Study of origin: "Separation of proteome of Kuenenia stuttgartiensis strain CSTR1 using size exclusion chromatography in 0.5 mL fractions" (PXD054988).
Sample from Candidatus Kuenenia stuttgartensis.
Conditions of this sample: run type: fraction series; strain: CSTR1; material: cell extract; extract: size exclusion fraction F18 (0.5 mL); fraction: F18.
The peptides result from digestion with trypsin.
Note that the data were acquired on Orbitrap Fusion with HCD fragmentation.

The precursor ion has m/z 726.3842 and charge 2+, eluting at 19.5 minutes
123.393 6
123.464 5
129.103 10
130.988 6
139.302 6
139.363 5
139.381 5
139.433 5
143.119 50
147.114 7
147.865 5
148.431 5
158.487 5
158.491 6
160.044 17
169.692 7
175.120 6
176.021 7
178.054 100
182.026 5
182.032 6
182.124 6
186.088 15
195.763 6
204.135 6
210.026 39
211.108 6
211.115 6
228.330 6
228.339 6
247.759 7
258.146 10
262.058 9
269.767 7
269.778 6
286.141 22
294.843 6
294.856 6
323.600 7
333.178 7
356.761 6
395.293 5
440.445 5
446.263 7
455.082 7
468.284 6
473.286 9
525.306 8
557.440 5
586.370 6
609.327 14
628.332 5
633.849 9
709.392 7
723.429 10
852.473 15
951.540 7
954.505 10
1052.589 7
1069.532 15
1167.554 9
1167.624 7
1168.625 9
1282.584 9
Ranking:
  ANVDTVEHLAVQR (prob. 90%)
Mods: none; Theoretical neutral mass: 1450.7528 Da; Share of listed intensity explained: 15%; Bond coverage: 9 of 12; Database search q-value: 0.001; Source protein: Serine hydroxymethyltransferase (glyA, A0A2C9CE24); Organism: Kuenenia stuttgartiensis; Neutral mass: 1450.754 Da; Order not fixed by the main ion series: A1-N2, A10-Q12
Fragment annotation: 175.120 y1, 473.286 y4, 586.370 y5, 723.429 y6, 852.473 y7, 951.540 y8, 1052.589 y9, 1167.624 y10, 633.849 y11^2, 186.088 b2, 1168.625 y10 M+1